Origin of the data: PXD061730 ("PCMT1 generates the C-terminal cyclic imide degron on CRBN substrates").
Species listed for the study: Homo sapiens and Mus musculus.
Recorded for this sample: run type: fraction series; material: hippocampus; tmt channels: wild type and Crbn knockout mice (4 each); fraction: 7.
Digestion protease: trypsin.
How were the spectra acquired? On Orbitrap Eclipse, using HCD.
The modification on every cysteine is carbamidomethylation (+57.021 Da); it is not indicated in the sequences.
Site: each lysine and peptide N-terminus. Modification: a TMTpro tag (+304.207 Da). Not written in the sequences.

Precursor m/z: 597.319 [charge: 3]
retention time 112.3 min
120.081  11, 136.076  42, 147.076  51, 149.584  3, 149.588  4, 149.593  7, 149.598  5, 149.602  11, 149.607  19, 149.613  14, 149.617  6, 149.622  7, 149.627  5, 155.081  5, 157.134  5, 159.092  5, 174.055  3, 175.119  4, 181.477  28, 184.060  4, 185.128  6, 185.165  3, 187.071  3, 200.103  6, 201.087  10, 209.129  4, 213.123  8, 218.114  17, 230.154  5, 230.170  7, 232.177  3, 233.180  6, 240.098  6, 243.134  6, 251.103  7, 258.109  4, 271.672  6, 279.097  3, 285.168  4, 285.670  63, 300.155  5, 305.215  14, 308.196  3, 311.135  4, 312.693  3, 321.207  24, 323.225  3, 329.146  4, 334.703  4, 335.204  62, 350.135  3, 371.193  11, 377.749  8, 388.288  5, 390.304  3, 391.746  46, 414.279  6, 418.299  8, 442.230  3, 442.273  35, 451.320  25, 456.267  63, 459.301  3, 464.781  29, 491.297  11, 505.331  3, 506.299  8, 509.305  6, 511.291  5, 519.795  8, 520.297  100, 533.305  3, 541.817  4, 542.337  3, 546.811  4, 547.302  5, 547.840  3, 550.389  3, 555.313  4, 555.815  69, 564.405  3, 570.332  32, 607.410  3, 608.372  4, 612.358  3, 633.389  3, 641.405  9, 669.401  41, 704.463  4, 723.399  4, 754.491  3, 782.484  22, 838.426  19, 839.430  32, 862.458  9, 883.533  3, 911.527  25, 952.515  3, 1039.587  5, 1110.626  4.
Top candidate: HQVLEQALADYAQ
Probability correct: 99%
Modifications: only the fixed ones; Calculated monoisotopic mass: 1788.9331 Da; Matched intensity: 65%; Bond coverage: 10 of 12; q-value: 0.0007; Measured neutral mass: 1788.935 Da; Specificity: one end was not made by the enzyme; Order taken from the database: A9-Y11
Annotated peaks: 136.076 = Y immonium | 147.076 = y1 | 157.134 = internal AL-CO | 185.128 = internal AL | 187.071 = internal AD | 200.103 = y2-H2O | 201.087 = y2-NH3 | 218.114 = y2 | 240.098 = internal EQ-H2O | 243.134 = internal LE | 251.103 = internal DY-CO | 258.109 = internal EQ | 279.097 = internal DY | 285.670 = b2++ | 300.155 = internal LAD | 305.215 = tag ion | 311.135 = internal EQA-H2O | 329.146 = internal EQA | 335.204 = b3++ | 350.135 = internal ADY | 371.193 = internal LEQ | 391.746 = b4++ | 414.279 = a1 | 442.230 = internal LEQA | 442.273 = b1 | 456.267 = b5++ | 511.291 = b6-H2O++ | 520.297 = b6++ | 542.337 = a2 | 546.811 = b7-H2O++ | 547.302 = b7-NH3++ | 555.815 = b7++ | 570.332 = b2 | 612.358 = b8++ | 641.405 = a3 | 669.401 = b3 | 754.491 = a4 | 782.484 = b4 | 883.533 = a5 | 911.527 = b5 | 1039.587 = b6 | 1110.626 = b7